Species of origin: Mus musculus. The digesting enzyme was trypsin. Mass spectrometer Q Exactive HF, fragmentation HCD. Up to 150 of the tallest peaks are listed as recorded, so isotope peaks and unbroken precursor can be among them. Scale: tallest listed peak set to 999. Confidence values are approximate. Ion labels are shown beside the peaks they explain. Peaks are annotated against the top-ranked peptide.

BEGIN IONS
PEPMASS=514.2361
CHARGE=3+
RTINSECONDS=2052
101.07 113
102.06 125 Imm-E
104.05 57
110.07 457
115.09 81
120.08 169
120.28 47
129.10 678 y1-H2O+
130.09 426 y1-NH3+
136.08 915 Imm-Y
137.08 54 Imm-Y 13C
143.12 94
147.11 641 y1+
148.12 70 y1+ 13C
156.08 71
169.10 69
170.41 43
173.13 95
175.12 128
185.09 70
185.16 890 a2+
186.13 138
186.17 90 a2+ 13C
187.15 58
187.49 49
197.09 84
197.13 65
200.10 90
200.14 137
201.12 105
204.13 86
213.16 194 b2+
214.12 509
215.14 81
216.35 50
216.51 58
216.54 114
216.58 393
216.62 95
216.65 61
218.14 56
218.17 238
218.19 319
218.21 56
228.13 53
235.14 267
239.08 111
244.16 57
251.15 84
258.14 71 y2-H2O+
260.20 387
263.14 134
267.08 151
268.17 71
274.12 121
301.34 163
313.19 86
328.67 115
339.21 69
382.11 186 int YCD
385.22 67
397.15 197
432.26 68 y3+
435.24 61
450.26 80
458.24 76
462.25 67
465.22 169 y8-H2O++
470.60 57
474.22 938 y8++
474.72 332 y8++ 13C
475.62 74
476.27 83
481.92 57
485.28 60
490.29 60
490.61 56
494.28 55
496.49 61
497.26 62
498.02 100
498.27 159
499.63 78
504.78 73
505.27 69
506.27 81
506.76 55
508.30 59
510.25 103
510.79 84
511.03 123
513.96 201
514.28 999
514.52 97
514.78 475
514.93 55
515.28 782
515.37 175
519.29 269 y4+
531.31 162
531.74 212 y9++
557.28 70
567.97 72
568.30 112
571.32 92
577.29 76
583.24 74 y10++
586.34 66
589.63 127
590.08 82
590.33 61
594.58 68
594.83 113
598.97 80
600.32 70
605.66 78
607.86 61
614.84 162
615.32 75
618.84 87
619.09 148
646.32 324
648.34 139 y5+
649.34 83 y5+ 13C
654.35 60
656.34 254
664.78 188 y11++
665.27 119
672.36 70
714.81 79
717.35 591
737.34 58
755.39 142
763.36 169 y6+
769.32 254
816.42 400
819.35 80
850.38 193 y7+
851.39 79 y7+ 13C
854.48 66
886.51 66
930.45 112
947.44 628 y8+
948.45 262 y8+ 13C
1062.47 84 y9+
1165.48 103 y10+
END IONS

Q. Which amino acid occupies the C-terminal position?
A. Lysine, i.e. K.

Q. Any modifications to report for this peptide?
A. Negative.

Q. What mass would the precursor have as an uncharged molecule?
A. By the relation M = (m/z − 1.00728) × 3, M is 1539.686 Da.

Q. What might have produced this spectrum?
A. IVYCDPSDESREK, probability 99%

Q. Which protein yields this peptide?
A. Serine racemase (Srr, Q9QZX7), residues 125 to 137.

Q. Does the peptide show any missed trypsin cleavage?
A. After R11; 1 in total.